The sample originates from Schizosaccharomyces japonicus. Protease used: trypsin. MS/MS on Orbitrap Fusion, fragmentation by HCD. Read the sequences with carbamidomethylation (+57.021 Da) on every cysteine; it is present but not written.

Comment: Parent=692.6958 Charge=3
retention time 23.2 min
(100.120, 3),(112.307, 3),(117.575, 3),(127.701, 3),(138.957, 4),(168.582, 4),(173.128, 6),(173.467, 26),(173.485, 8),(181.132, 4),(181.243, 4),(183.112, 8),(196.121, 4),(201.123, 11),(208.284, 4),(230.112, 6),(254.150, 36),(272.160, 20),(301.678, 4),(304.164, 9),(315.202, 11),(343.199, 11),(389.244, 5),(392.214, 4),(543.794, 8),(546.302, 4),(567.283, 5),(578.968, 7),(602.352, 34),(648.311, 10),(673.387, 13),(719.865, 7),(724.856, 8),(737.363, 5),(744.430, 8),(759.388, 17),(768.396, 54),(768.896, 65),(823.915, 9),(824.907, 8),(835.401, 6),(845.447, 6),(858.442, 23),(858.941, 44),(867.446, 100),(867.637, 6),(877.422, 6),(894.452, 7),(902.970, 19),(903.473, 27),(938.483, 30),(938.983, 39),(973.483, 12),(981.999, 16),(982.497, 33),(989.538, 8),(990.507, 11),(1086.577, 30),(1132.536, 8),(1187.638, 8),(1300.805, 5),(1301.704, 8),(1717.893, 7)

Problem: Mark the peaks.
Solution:
y4	392.214
y6	602.352
y6++	301.678
y7	673.387
y8	744.430
y11	989.538
y12	1086.577
y12++	543.794
y13	1187.638
y15++	719.865
y16++	768.396
y18++	867.446
y19++	902.970
y20++	938.483
y21++	981.999
b2	201.123
b3	272.160
b4	343.199
b10	990.507
y16-H2O++	759.388
y18-H2O++	858.442
y18-NH3++	858.941
y19-NH3++	894.452
b2-H2O	183.112
b3-H2O	254.150
b10-NH3	973.483
a2	173.128
a4	315.202
internal SAA	230.112
internal PTPHNT	648.311
y16++ 13C	768.896
y19++ 13C	903.473
y20++ 13C	938.983
y21++ 13C	982.497

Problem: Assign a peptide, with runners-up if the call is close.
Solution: LSAAPTPHNTPSGTAAPISSAK
Estimated confidence: 99%

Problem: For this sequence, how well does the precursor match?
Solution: We calculate m/z 692.6955, so the error is +0.4 ppm.

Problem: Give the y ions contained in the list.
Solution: y4, y6, y7, y8, y11, y12, y13, y15, y16, y18, y19, y20 and y21.

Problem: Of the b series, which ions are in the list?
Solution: b2, b3, b4 and b10.